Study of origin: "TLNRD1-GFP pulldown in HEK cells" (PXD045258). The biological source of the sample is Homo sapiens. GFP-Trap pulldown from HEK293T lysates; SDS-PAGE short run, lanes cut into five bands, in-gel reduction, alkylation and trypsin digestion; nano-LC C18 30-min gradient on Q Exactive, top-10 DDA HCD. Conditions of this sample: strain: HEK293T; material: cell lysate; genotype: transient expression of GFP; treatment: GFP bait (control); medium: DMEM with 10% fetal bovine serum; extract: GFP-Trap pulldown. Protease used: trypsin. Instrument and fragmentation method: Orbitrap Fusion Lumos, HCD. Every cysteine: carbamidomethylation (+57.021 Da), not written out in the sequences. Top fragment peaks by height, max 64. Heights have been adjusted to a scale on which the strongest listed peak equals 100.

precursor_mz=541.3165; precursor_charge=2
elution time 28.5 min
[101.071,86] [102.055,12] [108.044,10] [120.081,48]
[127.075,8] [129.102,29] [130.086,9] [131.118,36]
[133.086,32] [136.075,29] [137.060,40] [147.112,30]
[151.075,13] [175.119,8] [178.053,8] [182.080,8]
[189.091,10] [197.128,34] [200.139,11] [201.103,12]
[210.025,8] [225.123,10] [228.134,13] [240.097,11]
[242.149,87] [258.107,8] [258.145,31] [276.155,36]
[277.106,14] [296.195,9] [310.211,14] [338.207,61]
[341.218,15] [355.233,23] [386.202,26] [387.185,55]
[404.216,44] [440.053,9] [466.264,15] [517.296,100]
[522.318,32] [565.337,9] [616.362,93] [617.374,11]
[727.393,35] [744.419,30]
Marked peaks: 147.112 -> y1 +K; 276.155 -> y2 +E; 404.216 -> y3 +Q; 517.296 -> y4 +I; 616.362 -> y5 +V; 744.419 -> y6 +Q; 225.123 -> b2 +(-17.03)-QL; 338.207 -> b3 +L; 466.264 -> b4 +Q; 565.337 -> b5 +V; 129.102 -> y1-H2O; 130.086 -> y1-NH3; 258.145 -> y2-H2O; 386.202 -> y3-H2O; 387.185 -> y3-NH3; 727.393 -> y6-NH3; 197.128 -> a2; 310.211 -> a3; 200.139 -> int(QV-CO); 228.134 -> int(QV); 240.097 -> int(QE-H2O); 242.149 -> int(LQ); 258.107 -> int(QE); 341.218 -> int(LQV); 355.233 -> int(LLQ); 101.071 -> imm(Q); 102.055 -> imm(E)
Peptide candidates:
1) (-17.03)-QLLQVIQEK [99%]
Theoretical neutral mass: 1080.6179 Da | Precursor mass error: +0.5 ppm | Intensity explained: 73% | Taxon: Homo sapiens